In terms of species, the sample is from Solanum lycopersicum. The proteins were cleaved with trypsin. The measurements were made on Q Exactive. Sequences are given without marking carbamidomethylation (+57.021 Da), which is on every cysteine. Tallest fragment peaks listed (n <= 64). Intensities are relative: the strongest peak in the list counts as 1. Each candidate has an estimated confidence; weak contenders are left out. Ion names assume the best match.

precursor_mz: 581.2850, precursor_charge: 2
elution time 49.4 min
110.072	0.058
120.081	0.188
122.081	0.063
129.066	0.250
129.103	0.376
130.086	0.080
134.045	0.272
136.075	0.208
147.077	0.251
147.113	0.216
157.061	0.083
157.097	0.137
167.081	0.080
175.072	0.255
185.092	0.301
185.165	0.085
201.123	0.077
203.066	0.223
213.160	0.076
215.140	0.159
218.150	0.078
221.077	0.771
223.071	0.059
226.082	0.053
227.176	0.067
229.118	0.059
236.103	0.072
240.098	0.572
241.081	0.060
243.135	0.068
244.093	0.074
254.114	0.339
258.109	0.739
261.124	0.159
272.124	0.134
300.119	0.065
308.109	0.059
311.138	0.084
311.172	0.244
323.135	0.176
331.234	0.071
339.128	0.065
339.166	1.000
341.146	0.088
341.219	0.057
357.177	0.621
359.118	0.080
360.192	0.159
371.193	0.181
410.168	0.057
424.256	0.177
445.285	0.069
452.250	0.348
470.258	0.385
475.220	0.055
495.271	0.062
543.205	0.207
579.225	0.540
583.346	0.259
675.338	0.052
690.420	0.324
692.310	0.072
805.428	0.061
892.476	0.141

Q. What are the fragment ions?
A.
134.045,y1
221.077,y2
308.109,y3
579.225,y6
692.310,y7
258.109,b2
357.177,b3
470.258,b4
583.346,b5
203.066,y2-18
240.098,b2-18
241.081,b2-17
339.166,b3-18
452.250,b4-18
147.077,internal SS-28
157.061,internal SS-18
157.097,internal PS-28
167.081,internal PS-18
175.072,internal SS
185.092,internal PS
185.165,internal VI-28
213.160,internal VI
227.176,internal IL
254.114,internal PSS-18
272.124,internal PSS
341.219,internal QVI

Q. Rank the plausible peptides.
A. EQVILPSSSSD, probability 99%